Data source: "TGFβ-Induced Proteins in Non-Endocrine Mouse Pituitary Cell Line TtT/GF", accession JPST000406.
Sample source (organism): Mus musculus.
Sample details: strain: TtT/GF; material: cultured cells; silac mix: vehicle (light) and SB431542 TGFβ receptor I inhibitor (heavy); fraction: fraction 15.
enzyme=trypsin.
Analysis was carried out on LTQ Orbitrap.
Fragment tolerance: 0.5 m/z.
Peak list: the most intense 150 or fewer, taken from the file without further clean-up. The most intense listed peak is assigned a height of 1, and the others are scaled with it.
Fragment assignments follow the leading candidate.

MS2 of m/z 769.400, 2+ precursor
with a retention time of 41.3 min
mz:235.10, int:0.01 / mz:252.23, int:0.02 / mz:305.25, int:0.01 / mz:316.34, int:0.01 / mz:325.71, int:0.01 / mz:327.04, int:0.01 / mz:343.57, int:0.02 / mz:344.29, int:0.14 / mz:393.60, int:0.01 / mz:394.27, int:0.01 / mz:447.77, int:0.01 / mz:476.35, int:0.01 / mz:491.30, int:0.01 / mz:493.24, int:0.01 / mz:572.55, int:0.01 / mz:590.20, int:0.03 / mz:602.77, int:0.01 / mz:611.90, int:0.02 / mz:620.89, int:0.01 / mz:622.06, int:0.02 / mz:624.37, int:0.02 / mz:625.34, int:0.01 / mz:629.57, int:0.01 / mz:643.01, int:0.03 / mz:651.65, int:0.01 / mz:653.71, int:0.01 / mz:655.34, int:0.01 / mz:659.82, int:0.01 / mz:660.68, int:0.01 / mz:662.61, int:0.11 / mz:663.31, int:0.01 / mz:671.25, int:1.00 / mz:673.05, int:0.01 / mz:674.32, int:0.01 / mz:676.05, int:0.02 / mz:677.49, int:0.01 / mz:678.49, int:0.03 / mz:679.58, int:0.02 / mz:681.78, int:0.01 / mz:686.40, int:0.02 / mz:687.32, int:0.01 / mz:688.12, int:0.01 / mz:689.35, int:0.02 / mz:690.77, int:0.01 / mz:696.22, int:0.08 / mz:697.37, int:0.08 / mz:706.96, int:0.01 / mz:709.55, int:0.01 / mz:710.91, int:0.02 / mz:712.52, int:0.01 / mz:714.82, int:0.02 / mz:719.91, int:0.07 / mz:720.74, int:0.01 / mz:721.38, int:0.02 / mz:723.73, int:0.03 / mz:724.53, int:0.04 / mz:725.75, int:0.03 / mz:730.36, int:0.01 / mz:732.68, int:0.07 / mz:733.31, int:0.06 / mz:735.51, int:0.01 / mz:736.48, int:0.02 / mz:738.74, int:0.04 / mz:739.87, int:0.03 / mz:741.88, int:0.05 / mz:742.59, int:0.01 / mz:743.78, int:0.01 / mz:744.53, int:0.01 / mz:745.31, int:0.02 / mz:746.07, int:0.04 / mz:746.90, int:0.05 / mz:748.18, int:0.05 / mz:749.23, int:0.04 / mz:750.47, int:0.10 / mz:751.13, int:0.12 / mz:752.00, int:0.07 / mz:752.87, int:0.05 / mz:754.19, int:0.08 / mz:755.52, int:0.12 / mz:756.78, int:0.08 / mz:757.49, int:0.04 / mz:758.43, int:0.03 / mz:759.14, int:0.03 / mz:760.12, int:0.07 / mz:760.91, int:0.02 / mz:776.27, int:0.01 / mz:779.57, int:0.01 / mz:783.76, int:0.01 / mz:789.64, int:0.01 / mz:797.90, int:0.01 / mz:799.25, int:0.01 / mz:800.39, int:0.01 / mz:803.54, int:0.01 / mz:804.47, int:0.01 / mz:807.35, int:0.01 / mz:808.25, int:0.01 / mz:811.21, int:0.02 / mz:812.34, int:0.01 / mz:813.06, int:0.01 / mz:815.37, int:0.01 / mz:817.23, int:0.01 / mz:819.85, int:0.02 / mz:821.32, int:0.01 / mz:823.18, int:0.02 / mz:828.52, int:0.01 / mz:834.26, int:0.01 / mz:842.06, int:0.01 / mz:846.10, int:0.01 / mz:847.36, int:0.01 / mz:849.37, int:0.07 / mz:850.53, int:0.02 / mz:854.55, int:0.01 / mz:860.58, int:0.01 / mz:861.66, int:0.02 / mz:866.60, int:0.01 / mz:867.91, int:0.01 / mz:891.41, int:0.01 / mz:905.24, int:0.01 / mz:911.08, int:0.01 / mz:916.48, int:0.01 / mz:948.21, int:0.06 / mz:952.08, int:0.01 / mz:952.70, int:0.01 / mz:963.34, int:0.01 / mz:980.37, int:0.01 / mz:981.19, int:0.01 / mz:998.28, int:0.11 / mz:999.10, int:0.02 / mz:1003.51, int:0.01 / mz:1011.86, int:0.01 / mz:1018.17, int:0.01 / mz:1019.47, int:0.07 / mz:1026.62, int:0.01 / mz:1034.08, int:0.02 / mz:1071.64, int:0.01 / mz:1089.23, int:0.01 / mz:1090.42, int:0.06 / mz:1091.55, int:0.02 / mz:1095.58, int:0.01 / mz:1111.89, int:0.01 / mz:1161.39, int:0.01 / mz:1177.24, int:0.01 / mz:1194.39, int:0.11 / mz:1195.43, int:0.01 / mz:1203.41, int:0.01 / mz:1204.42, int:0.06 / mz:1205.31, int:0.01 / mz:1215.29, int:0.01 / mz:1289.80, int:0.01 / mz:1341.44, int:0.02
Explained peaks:
344.29 y2+
622.06 y4+
721.38 y5+
849.37 y6+
1019.47 y8+
1090.42 y9+
1204.42 y10+
1341.44 y11+
719.91 y12++
590.20 b6+
689.35 b7+
1194.39 b11+
662.61 y11-H2O++ or y11-NH3++
671.25 y11++ or b7-H2O+
850.53 y6+ isotope
1091.55 y9+ isotope
1195.43 b11+ isotope
1205.31 y10+ isotope
Proposed peptide: VPHNAAVQVYDYR[Label:13C(6)]
Confidence: 0.99
Chemical formula: C63[13C]6H102N20O20; Monoisotopic mass: 1536.7781 Da; Share of listed intensity explained: 40%; Backbone bonds with an ion: 10 of 12; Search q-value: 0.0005; Species: Mus musculus; Neutral mass: 1536.785 Da